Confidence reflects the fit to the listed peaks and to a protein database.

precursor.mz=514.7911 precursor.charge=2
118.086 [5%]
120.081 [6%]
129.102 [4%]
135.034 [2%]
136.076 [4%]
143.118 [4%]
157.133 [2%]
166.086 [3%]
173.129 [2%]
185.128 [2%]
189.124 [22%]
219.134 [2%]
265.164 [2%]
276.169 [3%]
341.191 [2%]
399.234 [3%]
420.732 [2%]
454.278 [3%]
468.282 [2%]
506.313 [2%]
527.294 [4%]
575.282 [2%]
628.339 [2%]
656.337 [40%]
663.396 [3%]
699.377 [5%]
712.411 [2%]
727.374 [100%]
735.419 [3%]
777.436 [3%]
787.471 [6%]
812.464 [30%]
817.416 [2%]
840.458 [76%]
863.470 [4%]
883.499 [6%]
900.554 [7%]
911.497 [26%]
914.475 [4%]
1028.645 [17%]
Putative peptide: REIQEAIAV [very high, 99%]
PTMs: none
Elemental formula: C44H77N13O15
Precursor mass error: +1.4 ppm
Backbone bonds with an ion: 6 of 8
Protein match: Transcriptional regulator QRICH1 (QRICH1, Q2TAL8)
Protein positions: 761-769
Taxon: Homo sapiens
Neutral mass: 1027.568 Da
Identified fragments:
727.37: b6
840.46: b7
656.34: b5
812.46: a7
911.50: b8
189.12: y2
883.50: a8
118.09: y1
699.38: a6
527.29: b4
399.23: b3
157.13: internal-AI-CO
628.34: a5
185.13: internal-AI
420.73: b7^2

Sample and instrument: The sample comes from Homo sapiens. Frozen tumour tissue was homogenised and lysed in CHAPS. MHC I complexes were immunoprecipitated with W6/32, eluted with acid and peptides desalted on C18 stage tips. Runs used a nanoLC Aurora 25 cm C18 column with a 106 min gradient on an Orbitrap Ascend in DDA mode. Sample details: material: primary tumor tissue (colon); clinical group: colorectal adenocarcinoma; extract: HLA class I peptides (W6/32 immunoprecipitation). Peptides analyzed as is, no protease digest. Acquisition instrument: Orbitrap Ascend.